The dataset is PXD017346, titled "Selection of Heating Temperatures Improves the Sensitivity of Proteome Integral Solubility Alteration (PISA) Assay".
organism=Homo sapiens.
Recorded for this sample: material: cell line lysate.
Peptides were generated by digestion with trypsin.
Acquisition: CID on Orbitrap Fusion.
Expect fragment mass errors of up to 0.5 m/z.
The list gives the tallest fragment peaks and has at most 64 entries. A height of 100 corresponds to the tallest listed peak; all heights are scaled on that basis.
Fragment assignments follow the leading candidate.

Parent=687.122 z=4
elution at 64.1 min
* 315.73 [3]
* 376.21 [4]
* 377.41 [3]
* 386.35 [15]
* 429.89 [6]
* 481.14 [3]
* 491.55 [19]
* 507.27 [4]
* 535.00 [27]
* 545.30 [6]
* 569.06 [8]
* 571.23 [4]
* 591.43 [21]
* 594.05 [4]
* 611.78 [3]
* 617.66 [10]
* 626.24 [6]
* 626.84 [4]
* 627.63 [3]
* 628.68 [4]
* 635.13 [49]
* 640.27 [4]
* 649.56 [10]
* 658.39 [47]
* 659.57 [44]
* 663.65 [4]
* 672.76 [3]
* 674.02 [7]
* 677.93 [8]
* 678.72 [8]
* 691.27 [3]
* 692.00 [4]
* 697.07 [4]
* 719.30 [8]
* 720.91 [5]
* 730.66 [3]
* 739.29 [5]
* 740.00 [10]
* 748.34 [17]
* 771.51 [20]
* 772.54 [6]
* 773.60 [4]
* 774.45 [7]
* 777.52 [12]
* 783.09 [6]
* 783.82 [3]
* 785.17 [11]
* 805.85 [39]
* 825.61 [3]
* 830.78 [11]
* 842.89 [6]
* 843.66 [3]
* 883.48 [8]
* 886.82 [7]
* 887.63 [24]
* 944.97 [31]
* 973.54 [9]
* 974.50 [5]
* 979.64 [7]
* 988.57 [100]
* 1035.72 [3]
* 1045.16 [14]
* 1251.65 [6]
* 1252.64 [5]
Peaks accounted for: b5(2+) 386.35; y8(2+) 491.55; y9(2+) 535.00; b3 545.30; y10(2+) 591.43; y11(2+) 635.13; b4 658.39; y13(2+) 748.34; b5 771.51; b5 13C 772.54; b12(2+) 783.09; y14(2+) 805.85; b13-H2O(2+) 830.78; b14(2+) 883.48; y16(2+) 944.97; b7 973.54; b7 13C 974.50; b9 1251.65; b9 13C 1252.64
Proposed peptides: {"[+229.1629]-LDSLLSDYDILSLSNIQQHSVR": 0.99}
Monoisotopic mass: 2744.4548 Da | Matched intensity: 46% | Cleavages seen: 11 of 21 | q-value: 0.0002 | Source protein: Disintegrin and metalloproteinase domain-containing protein 17 (ADAM17, P78536) | Species: Homo sapiens